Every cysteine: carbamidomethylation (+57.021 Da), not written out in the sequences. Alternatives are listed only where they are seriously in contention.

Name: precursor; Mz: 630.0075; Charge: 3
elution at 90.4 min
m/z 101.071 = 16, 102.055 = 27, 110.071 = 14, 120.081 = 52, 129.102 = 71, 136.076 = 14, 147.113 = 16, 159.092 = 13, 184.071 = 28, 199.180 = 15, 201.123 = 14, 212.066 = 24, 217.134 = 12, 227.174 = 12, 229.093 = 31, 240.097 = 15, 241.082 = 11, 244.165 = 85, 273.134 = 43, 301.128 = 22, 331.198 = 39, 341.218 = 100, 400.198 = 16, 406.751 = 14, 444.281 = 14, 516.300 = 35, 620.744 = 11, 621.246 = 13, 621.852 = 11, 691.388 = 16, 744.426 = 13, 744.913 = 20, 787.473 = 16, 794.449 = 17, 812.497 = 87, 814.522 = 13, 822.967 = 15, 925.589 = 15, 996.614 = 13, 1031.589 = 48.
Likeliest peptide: NWVFTDQ[+0.9840]ALPADLIKR
Assignment confidence: 40%
Runners-up: NWVFTDQALPADLIKR picked at isotope +1, probability 25%; another sequence or form, probability 35%
The extra dalton could be deamidation or an isotope peak.
Ion assignments (first sequence):
m/z 101.071 = 16 = ?, 102.055 = 27 = ?, 110.071 = 14 = ?, 120.081 = 52 = imm. F, 129.102 = 71 = ?, 136.076 = 14 = ?, 147.113 = 16 = ?, 159.092 = 13 = imm. W, 184.071 = 28 = ?, 199.180 = 15 = ?, 201.123 = 14 = ?, 212.066 = 24 = ?, 217.134 = 12 = ?, 227.174 = 12 = ?, 229.093 = 31 = ?, 240.097 = 15 = ?, 241.082 = 11 = ?, 244.165 = 85 = ?, 273.134 = 43 = a2, 301.128 = 22 = b2, 331.198 = 39 = ?, 341.218 = 100 = ?, 400.198 = 16 = b3, 406.751 = 14 = y7++, 444.281 = 14 = ?, 516.300 = 35 = ?, 620.744 = 11 = ?, 621.246 = 13 = ?, 621.852 = 11 = ?, 691.388 = 16 = ?, 744.426 = 13 = ?, 744.913 = 20 = y13++, 787.473 = 16 = ?, 794.449 = 17 = y14++, 812.497 = 87 = y7, 814.522 = 13 = ?, 822.967 = 15 = ?, 925.589 = 15 = y8, 996.614 = 13 = y9, 1031.589 = 48 = ?.

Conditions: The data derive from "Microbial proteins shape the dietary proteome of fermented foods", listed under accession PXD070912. Metaproteomic survey of 17 fermented foods, each analysed in triplicate, to measure how much microbial protein contributes to the food proteome. This subset holds three tempeh runs. Enzyme: trypsin. Instrument and fragmentation method: Orbitrap Exploris 480, HCD.